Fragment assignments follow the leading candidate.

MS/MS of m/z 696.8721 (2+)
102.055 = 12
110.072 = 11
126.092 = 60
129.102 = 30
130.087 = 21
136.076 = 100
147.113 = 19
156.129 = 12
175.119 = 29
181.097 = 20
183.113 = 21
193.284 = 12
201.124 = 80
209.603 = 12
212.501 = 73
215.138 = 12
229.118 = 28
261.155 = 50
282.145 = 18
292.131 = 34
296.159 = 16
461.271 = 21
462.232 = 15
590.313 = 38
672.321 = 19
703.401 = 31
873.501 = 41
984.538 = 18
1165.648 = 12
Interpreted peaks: y1 at 147.11, y2 at 261.16, y4 at 461.27, y5 at 590.31, y6 at 703.40, y7 at 873.50, b2 at 229.12, y1-18 at 129.10, y1-17 at 130.09, y8-17 at 984.54, a1 at 102.06, a2 at 201.12, internal YQ at 292.13, internal YQK[Acetyl] at 462.23, imm K(ac)-17 at 126.09, imm Y at 136.08
Best hit: EVYQK[Acetyl]IETVNK, 99%
Formula: C62H101N15O21 | Share of listed intensity explained: 69% | Bonds covered: 7 of 10 | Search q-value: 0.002 | Taxon: Mus musculus

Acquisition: Source organism: Mus musculus. Recorded for this sample: strain: 3T3-L1; material: differentiating adipocyte cells; extract: acetyl-lysine peptide immunoaffinity enrichment. Cleavage enzyme: trypsin. Instrument for these spectra: Q Exactive HF.